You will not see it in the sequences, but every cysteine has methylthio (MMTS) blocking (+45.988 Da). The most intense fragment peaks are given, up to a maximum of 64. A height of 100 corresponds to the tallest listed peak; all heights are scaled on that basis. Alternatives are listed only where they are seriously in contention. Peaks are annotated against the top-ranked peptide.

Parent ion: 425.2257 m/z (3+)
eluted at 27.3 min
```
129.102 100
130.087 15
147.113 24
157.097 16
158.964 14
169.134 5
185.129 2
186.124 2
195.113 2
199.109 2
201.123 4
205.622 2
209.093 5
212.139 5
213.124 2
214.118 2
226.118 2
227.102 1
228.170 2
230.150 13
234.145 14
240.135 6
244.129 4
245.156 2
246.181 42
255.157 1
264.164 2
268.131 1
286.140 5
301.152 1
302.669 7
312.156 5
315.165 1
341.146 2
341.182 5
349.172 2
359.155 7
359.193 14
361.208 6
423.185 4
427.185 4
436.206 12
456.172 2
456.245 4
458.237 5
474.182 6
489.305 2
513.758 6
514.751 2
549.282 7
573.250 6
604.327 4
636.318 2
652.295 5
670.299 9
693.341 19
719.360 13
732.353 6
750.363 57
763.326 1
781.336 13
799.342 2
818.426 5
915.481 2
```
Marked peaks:
mz,ion
147.113,y1 +K
246.181,y2 +V
361.208,y3 +D
489.305,y4 +K
245.156,y4++
604.327,y5 +D
302.669,y5++
719.360,y6 +D
818.426,y7 +V
915.481,y8 +P
458.237,y8++
230.150,b2 +TK
359.193,b3 +E
456.245,b4 +P
514.751,b9++
129.102,y1-H2O
130.087,y1-NH3
228.170,y2-H2O
513.758,y9-H2O++
212.139,b2-H2O
213.124,b2-NH3
341.182,b3-H2O
312.156,int. PVD
359.155,int. DDK
427.185,int. PVDD
474.182,int. DDKD
Plausible peptides:
#1 TKEPVDDKDVK (99%)
Modified residues: none; Molecular formula: C54H92N14O21; Monoisotopic mass: 1272.6561 Da; Precursor error: -0.7 ppm; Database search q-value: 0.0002; Protein match: Fatty acid synthase subunit alpha (FAS2, P19097); Position in protein: 1080-1090; Organism: Saccharomyces cerevisiae; Neutral mass: 1272.655 Da; Residues the ladder does not order: T1-K2

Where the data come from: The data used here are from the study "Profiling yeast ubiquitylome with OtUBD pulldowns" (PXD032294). Origin (species): Saccharomyces cerevisiae. Conditions of this sample: material: whole cell lysate, affinity pulldown eluate; medium: YPD; time: mid-exponential phase. The proteins had been digested by trypsin. The spectra were recorded on Q Exactive.